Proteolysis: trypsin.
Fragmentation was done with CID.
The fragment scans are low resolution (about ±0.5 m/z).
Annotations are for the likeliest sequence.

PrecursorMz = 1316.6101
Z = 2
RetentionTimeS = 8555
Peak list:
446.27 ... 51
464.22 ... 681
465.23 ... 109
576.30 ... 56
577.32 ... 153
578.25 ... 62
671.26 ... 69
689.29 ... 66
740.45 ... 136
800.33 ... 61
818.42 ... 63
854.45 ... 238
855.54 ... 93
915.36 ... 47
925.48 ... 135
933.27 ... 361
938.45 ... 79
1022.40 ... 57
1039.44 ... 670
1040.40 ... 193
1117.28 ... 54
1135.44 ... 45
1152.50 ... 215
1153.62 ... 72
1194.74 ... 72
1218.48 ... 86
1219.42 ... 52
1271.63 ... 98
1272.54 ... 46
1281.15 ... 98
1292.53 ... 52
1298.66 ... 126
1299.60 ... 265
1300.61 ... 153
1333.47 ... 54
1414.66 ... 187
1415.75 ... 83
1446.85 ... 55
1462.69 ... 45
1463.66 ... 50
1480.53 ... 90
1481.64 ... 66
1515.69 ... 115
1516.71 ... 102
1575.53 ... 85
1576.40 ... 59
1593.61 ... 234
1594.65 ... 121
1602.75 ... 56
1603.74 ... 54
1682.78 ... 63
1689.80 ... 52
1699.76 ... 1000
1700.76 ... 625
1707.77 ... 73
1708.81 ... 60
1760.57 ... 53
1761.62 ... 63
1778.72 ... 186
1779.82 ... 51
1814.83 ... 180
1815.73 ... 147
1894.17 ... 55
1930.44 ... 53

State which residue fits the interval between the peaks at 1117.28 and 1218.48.
That is a gap of 101.20, so it matches threonine (T) (residue mass 101.05).

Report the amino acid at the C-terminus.
K, that is, lysine.

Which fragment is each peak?
ion	m/z
y4-H2O	446.27
y4	464.22
y4 M+1	465.23
y5	577.32
y5 M+1	578.25
y6	740.45
b7-H2O	800.33
b7	818.42
y7	854.45
y7 M+1	855.54
b8-H2O	915.36
y8	925.48
b8	933.27
y9-NH3	1022.40
y9	1039.44
y9 M+1	1040.40
b10	1117.28
y10-NH3	1135.44
y10	1152.50
y10 M+1	1153.62
y21²⁺	1194.74
b11	1218.48
b11 M+1	1219.42
y11	1299.60
y11 M+1	1300.61
b12	1333.47
y12	1414.66
y12 M+1	1415.75
b13-H2O	1462.69
b13	1480.53
b13 M+1	1481.64
y13	1515.69
y13 M+1	1516.71
b14-H2O	1575.53
b14-H2O M+1	1576.40
b14	1593.61
b14 M+1	1594.65
y14	1602.75
y14 M+1	1603.74
y15-NH3	1682.78
b15-H2O	1689.80
y15	1699.76
y15 M+1	1700.76
b15	1707.77
b15 M+1	1708.81
b16-H2O	1760.57
b16-NH3	1761.62
b16	1778.72
b16 M+1	1779.82
y16	1814.83
y16 M+1	1815.73

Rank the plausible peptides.
LMLTEDDDPSTDFINANYLPGYK
Confidence in the match: secure, 99%
Other possibilities: none found